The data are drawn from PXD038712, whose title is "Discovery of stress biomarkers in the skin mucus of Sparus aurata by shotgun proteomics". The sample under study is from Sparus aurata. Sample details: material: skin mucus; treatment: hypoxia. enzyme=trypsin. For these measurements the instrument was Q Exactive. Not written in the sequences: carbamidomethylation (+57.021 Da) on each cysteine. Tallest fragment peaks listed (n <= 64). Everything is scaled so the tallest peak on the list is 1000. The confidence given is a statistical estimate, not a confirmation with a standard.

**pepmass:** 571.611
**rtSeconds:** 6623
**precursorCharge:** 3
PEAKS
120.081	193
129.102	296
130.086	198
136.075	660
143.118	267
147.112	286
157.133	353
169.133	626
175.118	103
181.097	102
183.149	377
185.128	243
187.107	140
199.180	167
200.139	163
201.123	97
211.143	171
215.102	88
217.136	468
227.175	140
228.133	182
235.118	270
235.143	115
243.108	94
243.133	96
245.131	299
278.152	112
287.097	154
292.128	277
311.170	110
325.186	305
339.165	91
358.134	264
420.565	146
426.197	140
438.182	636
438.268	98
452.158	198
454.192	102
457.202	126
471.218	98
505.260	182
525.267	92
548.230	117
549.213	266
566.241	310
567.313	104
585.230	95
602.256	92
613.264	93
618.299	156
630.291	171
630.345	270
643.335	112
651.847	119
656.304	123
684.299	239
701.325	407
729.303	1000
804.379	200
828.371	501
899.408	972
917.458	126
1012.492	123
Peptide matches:
1. LMVDGNAIAVYQCMK (99%)
Intensity explained: 60%
Backbone bonds with an ion: 10 of 14
Organism: Sparus aurata
Measured neutral mass: 1711.811 Da
Residues the ladder does not order: L1-M2, V3-N6
Fragment assignments:
129.102	y1-H2O
130.086	y1-NH3
136.075	immonium Y
147.112	y1
157.133	int. AI-CO
185.128	int. AI
187.107	int. VD-CO
215.102	int. VD
217.136	a2
243.108	int. GNA
245.131	b2
278.152	y2
287.097	int. DGN
292.128	int. YQ
358.134	int. DGNA
438.182	y3
452.158	int. YQC
548.230	y4-H2O
549.213	y4-NH3
566.241	y4
613.264	b6-NH3
630.291	b6
684.299	b7-NH3
701.325	b7
729.303	y5
828.371	y6
899.408	y7
1012.492	y8